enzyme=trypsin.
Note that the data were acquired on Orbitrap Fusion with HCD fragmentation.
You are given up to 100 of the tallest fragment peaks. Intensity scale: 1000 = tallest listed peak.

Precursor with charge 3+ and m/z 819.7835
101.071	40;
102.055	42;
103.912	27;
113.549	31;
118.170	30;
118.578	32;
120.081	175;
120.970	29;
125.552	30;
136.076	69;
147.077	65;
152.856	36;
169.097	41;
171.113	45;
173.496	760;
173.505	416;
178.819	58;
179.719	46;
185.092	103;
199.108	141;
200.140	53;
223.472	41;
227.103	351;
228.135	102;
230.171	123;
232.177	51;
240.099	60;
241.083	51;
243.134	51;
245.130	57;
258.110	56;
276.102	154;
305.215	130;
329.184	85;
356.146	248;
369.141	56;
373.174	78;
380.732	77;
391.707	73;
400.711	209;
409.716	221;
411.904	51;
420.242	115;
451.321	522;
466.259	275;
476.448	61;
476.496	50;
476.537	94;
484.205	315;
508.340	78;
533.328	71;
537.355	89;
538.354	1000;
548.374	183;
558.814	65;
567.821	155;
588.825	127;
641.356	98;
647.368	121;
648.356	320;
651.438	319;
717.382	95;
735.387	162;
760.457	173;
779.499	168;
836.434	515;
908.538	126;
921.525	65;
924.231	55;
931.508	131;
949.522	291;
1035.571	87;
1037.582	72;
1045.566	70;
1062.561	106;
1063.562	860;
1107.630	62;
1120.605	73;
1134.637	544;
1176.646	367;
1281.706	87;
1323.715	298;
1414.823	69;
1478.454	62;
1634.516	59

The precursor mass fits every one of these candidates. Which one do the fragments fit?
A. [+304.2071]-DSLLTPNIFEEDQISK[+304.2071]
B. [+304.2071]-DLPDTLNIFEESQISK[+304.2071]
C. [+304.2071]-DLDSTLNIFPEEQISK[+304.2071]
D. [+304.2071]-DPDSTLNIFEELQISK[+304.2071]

Choice C ([+304.2071]-DLDSTLNIFPEEQISK[+304.2071]).

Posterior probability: 0.99
Peak labels:
y1 451.321
y2 538.354
y3 651.438
y4 779.499
y5 908.538
y6 1037.582
y7 1134.637
y7++ 567.821
y8 1281.706
y8++ 641.356
b1 420.242
b2 533.328
b3 648.356
b4 735.387
b5 836.434
b6 949.522
b7 1063.562
b8 1176.646
b9 1323.715
y7-H2O++ 558.814
b4-H2O 717.382
b6-H2O 931.508
a6 921.525
a7 1035.571
int. PE-CO 199.108
int. LN-CO 200.140
int. PE 227.103
int. LN 228.135
int. EQ-H2O 240.099
int. FP 245.130
int. EQ 258.110
int. TLN 329.184
int. PEE 356.146
int. PEEQ 484.205
Q immonium 101.071
E immonium 102.055
F immonium 120.081
tag ion 305.215